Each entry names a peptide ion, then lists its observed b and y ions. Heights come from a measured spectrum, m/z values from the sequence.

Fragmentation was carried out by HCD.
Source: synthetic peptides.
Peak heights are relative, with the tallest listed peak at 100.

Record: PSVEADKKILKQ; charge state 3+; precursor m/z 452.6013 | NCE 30
147.0764 59 y1
185.0921 32 b2
275.1714 22 y2
284.1605 7 b3
315.2209 8 y5^2
379.2683 66 y6^2
388.2554 16 y3
413.2031 14 b4
428.2322 11 b8^2
472.3004 13 y8^2
484.2402 5 b5
484.7742 3 b9^2
501.3395 20 y4
536.8217 19 y9^2
541.3162 4 b10^2
586.3559 29 y10^2
599.2672 29 b6
605.3637 15 b11^2
629.4344 17 y5
629.8719 100 y11^2
727.3621 4 b7
757.5294 5 y6
855.4570 4 b8
943.5935 8 y8
1072.6361 7 y9
1081.6252 5 b10

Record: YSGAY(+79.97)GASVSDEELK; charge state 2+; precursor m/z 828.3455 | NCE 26
147.1128 13 y1
251.1026 13 b2
260.1969 16 y2
308.1241 20 b3
379.1612 23 b4
389.2395 9 y3
518.2820 15 y4
622.1909 38 b5
633.3090 13 y5
639.2685 8 y11^2
674.7870 20 y12^2
679.2123 6 b6
703.2978 92 y13^2
720.3410 96 y6
746.8138 59 y14^2
750.2495 18 b7
837.2815 6 b8
906.4415 85 y8
936.3499 13 b9
977.4786 22 y9
1034.5000 100 y10
1138.4088 4 b11
1277.5297 57 y11
1348.5668 13 y12
1396.4940 6 b13
1405.5883 21 y13
1492.6204 5 y14
1509.5781 2 b14

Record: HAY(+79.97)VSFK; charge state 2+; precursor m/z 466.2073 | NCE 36
147.1128 63 y1
209.1033 84 b2
294.1812 26 y2
319.6203 9 b5^2
381.2133 26 y3
452.1330 100 b3
480.2816 8 y4
551.2014 34 b4
638.2334 23 b5
723.3113 9 y5
785.3018 2 b6
794.3484 21 y6

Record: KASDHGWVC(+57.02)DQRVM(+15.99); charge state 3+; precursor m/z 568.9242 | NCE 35
166.0532 57 y1
200.1394 6 b2
265.1216 16 y2
270.1323 32 b5^2
287.1714 4 b3
298.6430 30 b6^2
391.6826 83 b7^2
402.1983 19 b4
412.6731 23 y6^2
421.2228 19 y3
441.2169 25 b8^2
462.2073 5 y7^2
539.2573 21 b5
549.2814 100 y4
578.7457 6 b10^2
596.2787 47 b6
652.2872 10 y10^2
664.3083 48 y5
709.8006 1 y11^2
720.8255 5 b12^2
753.3167 17 y12^2
770.3597 3 b13^2
782.3580 26 b7
788.8352 22 y13^2
824.3389 91 y6
881.4265 9 b8
923.4073 35 y7
1109.4867 5 y8
1166.5082 4 y9

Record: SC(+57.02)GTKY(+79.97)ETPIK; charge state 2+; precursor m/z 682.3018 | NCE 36
147.1128 100 y1
248.0699 58 b2
260.1969 22 y2
305.0914 16 b3
357.2496 78 y3
406.1391 14 b4
453.6568 3 b7^2
458.2973 29 y4
479.7359 12 y7^2
504.1806 13 b8^2
530.2598 7 y8^2
534.2341 8 b5
552.7070 6 b9^2
558.7704 25 y9^2
587.3399 11 y5
638.7858 22 y10^2
777.2637 20 b6
830.3696 36 y6
906.3063 25 b7
958.4645 22 y7
1007.3540 66 b8
1059.5122 10 y8
1104.4067 3 b9
1116.5337 44 y9
1217.4908 11 b10

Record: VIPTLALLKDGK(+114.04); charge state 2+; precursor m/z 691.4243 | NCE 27
213.1598 5 b2
261.1557 2 y1
318.1772 2 y2
411.2602 1 b4
433.2041 2 y3
524.3442 1 b5
561.2991 7 y4
585.3481 100 y10^2
595.3813 3 b6
641.8901 3 y11^2
674.3832 10 y5
708.4655 2 b7
787.4672 8 y6
858.5043 12 y7
971.5884 6 y8
1072.6361 3 y9
1169.6888 14 y10

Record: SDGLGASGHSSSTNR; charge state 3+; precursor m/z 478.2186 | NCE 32
175.1190 6 y1
203.0663 32 b2
260.0877 36 b3
289.1619 2 y2
373.1718 2 b4
390.2096 2 y3
394.6859 20 y7^2
423.1967 12 y8^2
466.7127 24 y9^2
477.2416 5 y4
502.2312 16 y10^2
530.7419 100 y11^2
564.2736 19 y5
587.2840 13 y12^2
615.7947 32 y13^2
651.3057 45 y6
673.3082 5 y14^2
788.3646 10 y7
845.3860 9 y8
932.4180 11 y9
1003.4551 2 y10
1060.4767 4 y11